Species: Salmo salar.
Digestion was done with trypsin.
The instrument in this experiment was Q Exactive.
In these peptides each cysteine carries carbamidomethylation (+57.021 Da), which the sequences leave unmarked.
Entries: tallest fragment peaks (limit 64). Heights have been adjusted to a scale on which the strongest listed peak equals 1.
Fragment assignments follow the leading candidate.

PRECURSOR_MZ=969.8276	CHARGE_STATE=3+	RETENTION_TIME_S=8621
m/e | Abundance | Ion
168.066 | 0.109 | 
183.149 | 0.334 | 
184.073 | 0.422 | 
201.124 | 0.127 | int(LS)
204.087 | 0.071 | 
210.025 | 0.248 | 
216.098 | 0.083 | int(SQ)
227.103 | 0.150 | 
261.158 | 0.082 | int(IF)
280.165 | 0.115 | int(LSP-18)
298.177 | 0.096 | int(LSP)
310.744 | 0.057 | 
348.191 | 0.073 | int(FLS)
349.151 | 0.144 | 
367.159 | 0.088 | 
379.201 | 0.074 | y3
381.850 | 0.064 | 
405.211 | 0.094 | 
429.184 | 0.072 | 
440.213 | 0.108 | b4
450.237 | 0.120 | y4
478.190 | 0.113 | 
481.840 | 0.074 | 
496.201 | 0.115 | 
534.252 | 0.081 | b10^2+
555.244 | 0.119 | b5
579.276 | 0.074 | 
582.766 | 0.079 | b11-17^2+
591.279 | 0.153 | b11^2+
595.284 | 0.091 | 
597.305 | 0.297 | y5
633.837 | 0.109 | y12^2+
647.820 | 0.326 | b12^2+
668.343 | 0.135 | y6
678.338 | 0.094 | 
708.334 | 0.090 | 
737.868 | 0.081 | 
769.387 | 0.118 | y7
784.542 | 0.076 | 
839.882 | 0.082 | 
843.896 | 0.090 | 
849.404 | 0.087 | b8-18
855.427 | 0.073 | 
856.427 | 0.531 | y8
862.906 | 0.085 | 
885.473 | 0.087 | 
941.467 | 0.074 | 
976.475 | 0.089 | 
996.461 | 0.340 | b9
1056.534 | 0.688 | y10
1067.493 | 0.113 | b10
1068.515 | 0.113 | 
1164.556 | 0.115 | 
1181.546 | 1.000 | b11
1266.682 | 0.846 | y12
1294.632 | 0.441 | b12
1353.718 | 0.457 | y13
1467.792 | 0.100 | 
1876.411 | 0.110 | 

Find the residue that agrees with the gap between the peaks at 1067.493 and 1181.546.
gap=114.053; residue=asparagine (N); residue mass=114.043

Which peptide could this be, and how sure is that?
(-17.03)-QLSQDKPSEANIFLSPISISTAFAMTK
ID confidence: 0.99

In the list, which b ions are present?
b4, b5, b9, b10, b11 and b12.